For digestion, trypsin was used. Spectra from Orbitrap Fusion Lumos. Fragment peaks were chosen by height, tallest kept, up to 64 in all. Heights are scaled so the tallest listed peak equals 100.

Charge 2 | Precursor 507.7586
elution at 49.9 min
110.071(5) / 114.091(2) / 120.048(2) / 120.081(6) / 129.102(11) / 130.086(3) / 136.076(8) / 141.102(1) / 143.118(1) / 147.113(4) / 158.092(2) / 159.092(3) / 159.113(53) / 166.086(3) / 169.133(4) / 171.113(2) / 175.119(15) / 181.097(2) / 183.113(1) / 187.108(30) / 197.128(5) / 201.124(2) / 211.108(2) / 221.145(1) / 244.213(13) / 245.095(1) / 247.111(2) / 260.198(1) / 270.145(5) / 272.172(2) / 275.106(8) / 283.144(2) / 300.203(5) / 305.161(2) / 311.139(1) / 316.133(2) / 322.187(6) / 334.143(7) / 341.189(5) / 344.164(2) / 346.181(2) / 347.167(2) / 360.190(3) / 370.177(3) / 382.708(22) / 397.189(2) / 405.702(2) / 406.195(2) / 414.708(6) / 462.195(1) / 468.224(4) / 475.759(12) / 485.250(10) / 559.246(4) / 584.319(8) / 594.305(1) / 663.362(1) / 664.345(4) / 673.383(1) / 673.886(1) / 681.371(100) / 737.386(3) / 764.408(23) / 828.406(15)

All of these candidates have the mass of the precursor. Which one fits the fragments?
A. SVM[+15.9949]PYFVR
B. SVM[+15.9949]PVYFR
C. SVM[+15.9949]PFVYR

(B)
Match counts for b and y ions: 8 for A, 10 for B and 8 for C.

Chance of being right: 0.99
Peaks accounted for: 175.119: y1+, 322.187: y2+, 485.250: y3+, 584.319: y4+, 681.371: y5+, 341.189: y5++, 828.406: y6+, 414.708: y6++, 187.108: b2+, 334.143: b3+, 158.092: y1-NH3+, 305.161: y2-NH3+, 468.224: y3-NH3+, 664.345: y5-NH3+, 764.408: y6-CH4SO+, 382.708: y6-CH4SO++, 406.195: y6-NH3++, 270.145: b3-CH4SO+, 316.133: b3-H2O+, 159.113: a2+, 475.759: precursor-CH4SO++, 169.133: internal-PV-CO, 197.128: internal-PV, 245.095: internal-M[+15.9949]P, 247.111: internal-VM[+15.9949], 283.144: internal-YF-CO, 311.139: internal-YF, 344.164: internal-VM[+15.9949]P, 360.190: internal-PVY, 120.081: imm(F), 136.076: imm(Y)